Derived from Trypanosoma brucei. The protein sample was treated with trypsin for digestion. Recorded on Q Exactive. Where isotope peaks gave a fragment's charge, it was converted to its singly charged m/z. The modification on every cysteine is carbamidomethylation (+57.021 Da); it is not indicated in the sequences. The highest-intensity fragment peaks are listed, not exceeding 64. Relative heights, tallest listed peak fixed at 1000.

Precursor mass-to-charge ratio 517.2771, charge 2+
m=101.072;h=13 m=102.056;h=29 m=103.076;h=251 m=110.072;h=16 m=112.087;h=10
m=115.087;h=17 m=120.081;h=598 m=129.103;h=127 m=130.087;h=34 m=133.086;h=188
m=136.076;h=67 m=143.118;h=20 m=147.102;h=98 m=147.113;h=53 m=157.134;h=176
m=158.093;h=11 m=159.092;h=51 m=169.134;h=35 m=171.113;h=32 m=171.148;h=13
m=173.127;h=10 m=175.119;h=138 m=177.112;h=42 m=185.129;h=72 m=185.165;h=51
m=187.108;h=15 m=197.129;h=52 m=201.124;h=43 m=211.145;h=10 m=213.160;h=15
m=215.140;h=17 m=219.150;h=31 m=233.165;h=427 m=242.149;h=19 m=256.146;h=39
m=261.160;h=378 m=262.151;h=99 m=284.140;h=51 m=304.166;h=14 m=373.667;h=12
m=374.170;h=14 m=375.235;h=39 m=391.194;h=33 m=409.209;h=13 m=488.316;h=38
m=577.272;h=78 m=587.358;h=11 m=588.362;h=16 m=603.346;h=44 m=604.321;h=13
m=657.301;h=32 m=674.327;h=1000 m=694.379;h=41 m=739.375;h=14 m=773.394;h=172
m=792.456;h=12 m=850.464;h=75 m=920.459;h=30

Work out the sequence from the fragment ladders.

From precursor m/z 517.2771 and charge 2+, the neutral mass comes to 1032.540 Da.

Starting from water plus a proton (19.018), the y series reads from the C-terminus:
y1 175.119: +156.101 = R
y2 262.151: +87.032 = S
y3 391.194: +129.043 = E
y4 577.272: +186.078 = W
y5 674.327: +97.055 = P
y6 773.394: +99.067 = V
y7 920.459: +147.065 = F
Remainder from the last y ion to MH+: 113.09 = L/I

Answer: the peptide is LFVPWESR, with calculated mass 1032.539 Da. These steps cannot tell L from I.

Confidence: very high, 99%
Ions assigned: 175.12 y1, 262.15 y2, 391.19 y3, 577.27 y4, 674.33 y5, 773.39 y6, 920.46 y7, 261.16 b2, 158.09 y1-NH3, 374.17 y3-NH3, 657.30 y5-NH3, 233.17 a2, 169.13 int. VP-CO, 197.13 int. VP, 256.15 int. PW-CO, 284.14 int. PW, 102.06 imm. E, 112.09 imm. R-NH3, 120.08 imm. F, 159.09 imm. W